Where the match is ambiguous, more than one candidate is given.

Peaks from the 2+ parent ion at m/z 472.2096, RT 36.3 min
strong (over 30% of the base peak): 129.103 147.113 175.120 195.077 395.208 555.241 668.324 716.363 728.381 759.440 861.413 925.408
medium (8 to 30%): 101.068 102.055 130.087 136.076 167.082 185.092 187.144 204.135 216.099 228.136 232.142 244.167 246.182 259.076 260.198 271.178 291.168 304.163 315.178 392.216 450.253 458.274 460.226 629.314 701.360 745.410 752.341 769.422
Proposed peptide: QM(ox)LC(cam)YGR
Conf.: 99%
Other candidates: -
PTMs: oxidation on M2 and carbamidomethylation on C4; Molecular formula: C38H62N12O12S2; Calculated mass: 942.4052 Da; Precursor mass error: -0.5 ppm; Intensity explained: 28%; Bond coverage: 5 of 6; Source protein: Mitochondrial-processing peptidase subunit beta (g.26414, A0A1B6GLP2); Location: 409-415; Order not fixed by the main ion series: Q1-M2
Labelled peaks: 668.32 y5+, 555.24 y4+, 175.12 y1+, 395.21 y3+, 259.08 b2-NH3+, 136.08 imm. Y, 232.14 y2+

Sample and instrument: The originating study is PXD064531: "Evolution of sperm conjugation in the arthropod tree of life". Conditions of this sample: organism: Cuerna striata; material: spermatostyles (pooled from several males); extract: SDS-PAGE gel slice, in-gel tryptic digest; fraction: gel slice 3. The digest was prepared with trypsin. Mass spectrometer used: Orbitrap Fusion Lumos.